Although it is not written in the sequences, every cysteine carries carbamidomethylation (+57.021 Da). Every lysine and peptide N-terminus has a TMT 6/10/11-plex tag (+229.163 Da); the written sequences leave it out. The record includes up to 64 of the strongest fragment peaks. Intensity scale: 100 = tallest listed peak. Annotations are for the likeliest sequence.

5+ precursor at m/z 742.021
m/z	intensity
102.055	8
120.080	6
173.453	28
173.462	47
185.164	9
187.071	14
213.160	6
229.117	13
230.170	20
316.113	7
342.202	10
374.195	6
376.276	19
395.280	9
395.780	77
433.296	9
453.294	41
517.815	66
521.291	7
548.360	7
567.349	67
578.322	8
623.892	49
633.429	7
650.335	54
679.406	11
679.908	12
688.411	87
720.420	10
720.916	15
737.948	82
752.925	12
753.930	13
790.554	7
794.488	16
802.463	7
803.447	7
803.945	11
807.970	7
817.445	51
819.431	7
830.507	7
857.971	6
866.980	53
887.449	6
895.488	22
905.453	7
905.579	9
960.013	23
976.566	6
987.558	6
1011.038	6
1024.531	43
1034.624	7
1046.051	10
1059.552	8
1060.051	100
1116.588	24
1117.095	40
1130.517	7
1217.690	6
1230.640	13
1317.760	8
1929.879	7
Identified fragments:
- y1, 376.276
- y3, 790.554
- y3 2+, 395.780
- y4, 905.579
- y4 2+, 453.294
- y5, 1034.624
- y5 2+, 517.815
- y6 2+, 567.349
- y7 2+, 623.892
- y9 2+, 737.948
- y10 2+, 794.488
- y14 2+, 987.558
- b3, 521.291
- b4, 650.335
- b7, 905.453
- b10 2+, 752.925
- b11 2+, 817.445
- b12 2+, 866.980
- b13 2+, 895.488
- b14 2+, 960.013
- b15 2+, 1024.531
- b16 2+, 1060.051
- b17 2+, 1116.588
- b19 2+, 1230.640
- b7-H2O, 887.449
- b12-H2O 2+, 857.971
- internal IV-CO, 185.164
- internal GE, 187.071
- internal IV, 213.160
- internal EV, 229.117
- internal GEE, 316.113
- internal IVE, 342.202
- immonium E, 102.055
- immonium F, 120.080
- cleaved tag, 230.170
- b17 2+ 13C, 1117.095
ID: SGFEPASLKEEVGEEAIVELVEN(+0.98)GKK
Confidence in the match: 99%
Not ruled out: none
Mods: deamidation on N23
Molecular formula: C154[13C]16H277N33[15N]4O53
Monoisotopic mass: 3705.0536 Da
Cleavages seen: 17 of 25
Source protein: Myosin-9 (MYH9, P35579)
Species: Homo sapiens

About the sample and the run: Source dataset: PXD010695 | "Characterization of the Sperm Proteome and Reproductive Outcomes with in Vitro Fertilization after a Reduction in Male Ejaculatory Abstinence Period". Species: Homo sapiens. Recorded for this sample: material: sperm from semen; clinical group: normal. Proteins were subjected to digestion with trypsin. Mass spectrometer: Orbitrap Fusion. Fragmentation method: HCD.